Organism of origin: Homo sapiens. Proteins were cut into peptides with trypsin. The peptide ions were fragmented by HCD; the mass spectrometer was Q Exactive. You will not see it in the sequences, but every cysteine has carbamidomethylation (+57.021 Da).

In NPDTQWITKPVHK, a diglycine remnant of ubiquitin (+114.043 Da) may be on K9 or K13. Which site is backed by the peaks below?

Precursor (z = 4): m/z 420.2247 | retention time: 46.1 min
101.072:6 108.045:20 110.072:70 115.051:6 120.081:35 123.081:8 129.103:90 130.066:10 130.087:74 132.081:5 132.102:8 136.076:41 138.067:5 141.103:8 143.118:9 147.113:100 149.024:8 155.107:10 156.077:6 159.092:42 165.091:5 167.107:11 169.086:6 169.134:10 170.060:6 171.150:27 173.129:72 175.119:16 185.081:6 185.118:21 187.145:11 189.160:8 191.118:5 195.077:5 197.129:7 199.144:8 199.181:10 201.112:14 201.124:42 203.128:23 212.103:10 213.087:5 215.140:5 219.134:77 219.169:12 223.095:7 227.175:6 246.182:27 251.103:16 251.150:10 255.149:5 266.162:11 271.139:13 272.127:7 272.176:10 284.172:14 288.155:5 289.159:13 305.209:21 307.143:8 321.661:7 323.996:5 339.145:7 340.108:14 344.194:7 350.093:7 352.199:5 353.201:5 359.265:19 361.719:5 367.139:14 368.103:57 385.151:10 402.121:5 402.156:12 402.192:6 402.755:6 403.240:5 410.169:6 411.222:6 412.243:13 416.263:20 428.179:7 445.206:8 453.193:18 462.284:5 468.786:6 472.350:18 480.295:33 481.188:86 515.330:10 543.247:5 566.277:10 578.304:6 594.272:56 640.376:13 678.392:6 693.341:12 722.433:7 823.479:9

With the modification on K9 there is a fit to y(1) at 147.113, y(2) at 284.172 and y(4) at 480.295; with it on K13 there is not. Result: site K9, NPDTQWITK(+114.04)PVHK.

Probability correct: 99%
Fragment matches:
  101.072 Imm-Q
  110.072 Imm-H
  129.103 y(1)-H2O
  130.087 y(1)-NH3
  147.113 y(1)
  159.092 Imm-W
  195.077 b(2)-NH3
  212.103 b(2)
  266.162 y(2)-H2O
  284.172 y(2)
  361.719 y(5)^2
  403.240 y(6)-H2O^2
  410.169 b(4)-H2O
  412.243 y(6)^2
  428.179 b(4)
  462.284 y(4)-H2O
  468.786 y(7)^2
  480.295 y(4)
  722.433 y(5)
  823.479 y(6)